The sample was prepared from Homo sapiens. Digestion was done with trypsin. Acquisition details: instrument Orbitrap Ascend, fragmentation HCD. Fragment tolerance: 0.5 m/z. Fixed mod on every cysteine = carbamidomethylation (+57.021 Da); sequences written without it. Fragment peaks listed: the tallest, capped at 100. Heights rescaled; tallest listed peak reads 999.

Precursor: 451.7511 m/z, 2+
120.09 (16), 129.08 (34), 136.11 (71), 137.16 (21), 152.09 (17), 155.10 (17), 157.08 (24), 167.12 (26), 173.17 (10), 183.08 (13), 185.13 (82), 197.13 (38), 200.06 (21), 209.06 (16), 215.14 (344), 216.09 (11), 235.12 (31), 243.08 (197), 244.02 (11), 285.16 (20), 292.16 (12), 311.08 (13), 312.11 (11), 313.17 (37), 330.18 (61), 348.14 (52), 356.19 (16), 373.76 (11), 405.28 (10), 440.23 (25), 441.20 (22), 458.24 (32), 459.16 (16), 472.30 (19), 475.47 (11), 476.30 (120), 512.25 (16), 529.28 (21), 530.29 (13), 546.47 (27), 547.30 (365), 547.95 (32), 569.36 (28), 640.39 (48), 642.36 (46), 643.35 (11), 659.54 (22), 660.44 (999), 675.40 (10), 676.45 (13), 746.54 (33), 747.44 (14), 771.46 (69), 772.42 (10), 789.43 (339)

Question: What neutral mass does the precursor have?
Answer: It is 901.488 Da, since (m/z − 1.00728) × 2 gives that value.

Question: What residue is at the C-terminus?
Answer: It is arginine (R).

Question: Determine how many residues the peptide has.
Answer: Length: 7 residues.

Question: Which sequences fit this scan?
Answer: LELAQYR(+10)
Confidence: very high
Alternatives: none close

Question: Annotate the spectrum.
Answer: Imm-Y (136.11), y1-H2O (167.12), y1 (185.13), a2 (215.14), b2 (243.08), y2-H2O (330.18), y2 (348.14), y3-H2O (458.24), y3 (476.30), y4-H2O (529.28), y4 (547.30), y5-H2O (642.36), y5 (660.44), y6-H2O (771.46), y6 (789.43)

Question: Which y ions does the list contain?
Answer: y1, y2, y3, y4, y5 and y6.